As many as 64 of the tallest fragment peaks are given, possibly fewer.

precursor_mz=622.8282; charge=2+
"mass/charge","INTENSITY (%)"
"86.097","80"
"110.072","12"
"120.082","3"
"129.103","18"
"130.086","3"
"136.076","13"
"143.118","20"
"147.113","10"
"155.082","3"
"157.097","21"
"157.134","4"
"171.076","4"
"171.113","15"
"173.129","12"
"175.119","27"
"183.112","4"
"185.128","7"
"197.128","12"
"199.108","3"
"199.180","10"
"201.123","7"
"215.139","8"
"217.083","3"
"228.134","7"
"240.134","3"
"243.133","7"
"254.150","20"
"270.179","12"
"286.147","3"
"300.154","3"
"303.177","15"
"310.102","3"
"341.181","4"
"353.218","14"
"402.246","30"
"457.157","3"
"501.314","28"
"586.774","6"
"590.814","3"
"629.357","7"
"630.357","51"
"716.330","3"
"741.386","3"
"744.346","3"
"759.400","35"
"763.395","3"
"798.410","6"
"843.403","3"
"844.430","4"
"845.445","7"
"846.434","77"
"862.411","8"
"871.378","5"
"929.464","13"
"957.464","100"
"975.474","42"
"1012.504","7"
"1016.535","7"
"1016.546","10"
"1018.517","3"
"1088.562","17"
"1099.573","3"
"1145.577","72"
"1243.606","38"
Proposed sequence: VGLT(fo)SEEVVQR
Conf.: 0.80
Lower-ranked matches: VGLTS(fo)EEVVQR (0.10)
Protein: Plasma membrane ATPase (SMACR_02399, A0A8S8ZI81)
Position in protein: 88-98
Measured neutral mass: 1243.642 Da
Identified fragments (top candidate): y8-H2O at 957.464, L/I immonium at 86.097, y7 at 846.434, y10 at 1145.577, y5 at 630.357, y8 at 975.474, y6 at 759.400, y3 at 402.246, y4 at 501.314, y1 at 175.119, b2 at 157.097, int(GL-CO) at 143.118, a2 at 129.103, y9 at 1088.562, int(GL) at 171.113, y2 at 303.177, b3 at 270.179, int(LT(fo)-CO) at 215.139, int(VQ) at 228.134, int(LT(fo)) at 243.133, y6-H2O at 741.386, int(T(fo)S) at 217.083, b8 at 843.403, b7 at 744.346, y2-NH3 at 286.147, int(GLT(fo)) at 300.154

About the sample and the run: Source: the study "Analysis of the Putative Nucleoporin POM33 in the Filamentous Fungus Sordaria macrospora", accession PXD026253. Origin (species): Sordaria macrospora. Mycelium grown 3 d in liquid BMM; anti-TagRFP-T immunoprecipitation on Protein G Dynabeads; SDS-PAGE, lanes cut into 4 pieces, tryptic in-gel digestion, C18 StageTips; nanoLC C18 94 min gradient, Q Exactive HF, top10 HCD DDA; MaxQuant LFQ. Cleavage enzyme: trypsin. Instrument of acquisition: Q Exactive HF. Fragment peaks have been charge-reduced to 1+ wherever their charge could be determined.